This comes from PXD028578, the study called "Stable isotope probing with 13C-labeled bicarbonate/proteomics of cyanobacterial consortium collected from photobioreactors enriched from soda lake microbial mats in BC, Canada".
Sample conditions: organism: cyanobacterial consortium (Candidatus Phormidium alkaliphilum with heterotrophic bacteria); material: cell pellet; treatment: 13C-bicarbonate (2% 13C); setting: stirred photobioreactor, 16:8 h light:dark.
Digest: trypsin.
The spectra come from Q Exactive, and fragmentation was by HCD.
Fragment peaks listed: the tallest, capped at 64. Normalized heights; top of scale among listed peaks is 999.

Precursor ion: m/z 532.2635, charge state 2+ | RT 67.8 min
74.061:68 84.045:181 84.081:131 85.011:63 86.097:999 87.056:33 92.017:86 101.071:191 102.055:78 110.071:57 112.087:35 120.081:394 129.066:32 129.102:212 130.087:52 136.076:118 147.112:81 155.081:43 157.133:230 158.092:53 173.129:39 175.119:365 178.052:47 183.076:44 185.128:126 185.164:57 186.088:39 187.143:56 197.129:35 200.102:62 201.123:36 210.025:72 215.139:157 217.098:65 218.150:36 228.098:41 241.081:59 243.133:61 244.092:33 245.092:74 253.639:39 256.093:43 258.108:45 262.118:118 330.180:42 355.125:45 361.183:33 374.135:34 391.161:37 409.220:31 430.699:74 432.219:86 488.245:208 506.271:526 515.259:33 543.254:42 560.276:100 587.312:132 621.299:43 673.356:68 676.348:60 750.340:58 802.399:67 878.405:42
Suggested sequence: FNELQAADR
Estimated probability: 99%
Mods: none
Elemental formula: C45H70N14O16
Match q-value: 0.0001
Annotation:
74.061 68 none
84.045 181 imm E-H2O
84.081 131 none
85.011 63 none
86.097 999 imm L/I
87.056 33 imm N
92.017 86 none
101.071 191 imm Q
102.055 78 imm E
110.071 57 none
112.087 35 imm R-NH3
120.081 394 imm F
129.066 32 none
129.102 212 none
130.087 52 none
136.076 118 none
147.112 81 none
155.081 43 none
157.133 230 none
158.092 53 y1-NH3
173.129 39 none
175.119 365 y1
178.052 47 none
183.076 44 none
185.128 126 none
185.164 57 none
186.088 39 none
187.143 56 none
197.129 35 none
200.102 62 none
201.123 36 none
210.025 72 none
215.139 157 none
217.098 65 none
218.150 36 none
228.098 41 none
241.081 59 none
243.133 61 none
244.092 33 none
245.092 74 b2-NH3
253.639 39 none
256.093 43 none
258.108 45 AAD internal
262.118 118 b2
330.180 42 none
355.125 45 none
361.183 33 y3
374.135 34 b3-NH3
391.161 37 b3
409.220 31 none
430.699 74 none
432.219 86 y4
488.245 208 none
506.271 526 none
515.259 33 none
543.254 42 y5-NH3
560.276 100 y5
587.312 132 none
621.299 43 none
673.356 68 y6
676.348 60 none
750.340 58 none
802.399 67 y7
878.405 42 none